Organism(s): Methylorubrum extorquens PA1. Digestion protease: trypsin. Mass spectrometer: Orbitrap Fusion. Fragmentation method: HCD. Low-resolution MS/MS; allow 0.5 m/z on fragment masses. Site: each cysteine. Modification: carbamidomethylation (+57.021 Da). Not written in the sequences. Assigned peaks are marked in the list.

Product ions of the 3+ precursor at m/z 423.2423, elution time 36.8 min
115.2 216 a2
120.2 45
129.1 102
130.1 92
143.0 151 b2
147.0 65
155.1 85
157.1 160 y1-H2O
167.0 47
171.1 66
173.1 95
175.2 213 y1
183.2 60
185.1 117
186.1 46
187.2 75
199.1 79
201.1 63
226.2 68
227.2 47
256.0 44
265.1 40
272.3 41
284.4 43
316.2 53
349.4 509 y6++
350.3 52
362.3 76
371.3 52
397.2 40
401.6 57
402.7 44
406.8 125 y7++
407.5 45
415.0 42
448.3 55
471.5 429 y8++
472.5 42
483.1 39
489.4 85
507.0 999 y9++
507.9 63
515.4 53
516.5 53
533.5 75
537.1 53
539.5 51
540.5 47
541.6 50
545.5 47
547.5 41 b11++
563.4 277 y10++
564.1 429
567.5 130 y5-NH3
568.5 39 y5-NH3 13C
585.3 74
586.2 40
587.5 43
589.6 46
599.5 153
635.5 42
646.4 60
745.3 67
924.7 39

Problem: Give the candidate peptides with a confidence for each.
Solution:
1) AALAEDLGRPVR (confident)

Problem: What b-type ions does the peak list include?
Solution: b2 and b11.